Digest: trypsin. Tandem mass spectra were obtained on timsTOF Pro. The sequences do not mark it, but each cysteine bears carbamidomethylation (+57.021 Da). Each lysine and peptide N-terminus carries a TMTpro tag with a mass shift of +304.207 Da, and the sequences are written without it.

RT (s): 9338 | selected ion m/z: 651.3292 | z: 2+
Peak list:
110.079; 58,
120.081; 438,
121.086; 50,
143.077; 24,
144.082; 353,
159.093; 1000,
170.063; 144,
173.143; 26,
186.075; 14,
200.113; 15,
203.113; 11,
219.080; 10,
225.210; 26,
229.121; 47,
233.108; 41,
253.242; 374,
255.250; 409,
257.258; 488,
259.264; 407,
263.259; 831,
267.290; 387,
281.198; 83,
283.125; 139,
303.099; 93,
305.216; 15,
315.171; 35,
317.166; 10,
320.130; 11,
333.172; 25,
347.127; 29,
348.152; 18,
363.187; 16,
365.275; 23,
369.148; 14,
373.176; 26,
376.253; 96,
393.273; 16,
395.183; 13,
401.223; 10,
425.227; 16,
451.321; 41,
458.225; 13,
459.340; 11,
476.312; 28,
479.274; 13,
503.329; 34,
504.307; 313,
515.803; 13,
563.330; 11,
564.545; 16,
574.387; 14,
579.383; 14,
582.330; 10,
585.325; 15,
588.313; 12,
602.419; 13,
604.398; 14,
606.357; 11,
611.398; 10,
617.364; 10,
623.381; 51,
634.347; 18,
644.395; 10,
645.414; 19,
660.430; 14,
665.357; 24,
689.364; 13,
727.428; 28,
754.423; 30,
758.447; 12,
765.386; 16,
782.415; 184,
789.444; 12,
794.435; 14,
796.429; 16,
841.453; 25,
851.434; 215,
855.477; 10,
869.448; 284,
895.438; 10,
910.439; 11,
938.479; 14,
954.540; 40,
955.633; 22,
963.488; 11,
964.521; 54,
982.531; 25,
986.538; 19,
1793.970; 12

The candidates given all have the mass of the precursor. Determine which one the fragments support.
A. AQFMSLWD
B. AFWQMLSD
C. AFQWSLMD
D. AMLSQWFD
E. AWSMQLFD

Best fit: A

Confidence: 90%
Annotation: immonium F (120.081), immonium F 13C (121.086), immonium W (159.093), whole tag (305.216), b1 (376.253), a2 (476.312), b2 (504.307), a3 (623.381), b3-NH3 (634.347), a4 (754.423), b4-NH3 (765.386), b4 (782.415), a5 (841.453), b5-H2O (851.434), b5 (869.448), a6 (954.540), b6-H2O (964.521), b6 (982.531)